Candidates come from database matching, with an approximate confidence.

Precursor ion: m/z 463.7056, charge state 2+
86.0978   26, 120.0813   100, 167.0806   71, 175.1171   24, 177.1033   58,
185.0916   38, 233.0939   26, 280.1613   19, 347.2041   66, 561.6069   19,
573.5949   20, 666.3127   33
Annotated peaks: y1+ = 175.1171, y3+ = 347.2041, y6+ = 666.3127, a2+ = 233.0939, imm F = 120.0813
Best match: EMGFDATR
Certainty: highly likely, 90%
Other possibilities: -
Modifications: none
Elemental formula: C38H59N11O14S
Monoisotopic mass: 925.3964 Da
Backbone bonds with an ion: 3 of 7
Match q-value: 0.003
Protein match: HPr kinase/phosphorylase (hprK, Q04JT7)
Position in protein: 286-293
Stretches of unproven order: E1-M2, G3-D5, A6-T7

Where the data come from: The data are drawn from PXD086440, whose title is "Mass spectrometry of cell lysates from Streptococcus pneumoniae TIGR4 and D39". Species listed for the study: Streptococcus pneumoniae TIGR4 and Streptococcus pneumoniae D39. Sample conditions: strain: D39; genotype: wild type; material: cell lysate; extract: size-exclusion fractions 4-5, >10 kDa, SDS-PAGE band. The protease used was trypsin. MS instrument: Q Exactive HF | fragmentation: HCD.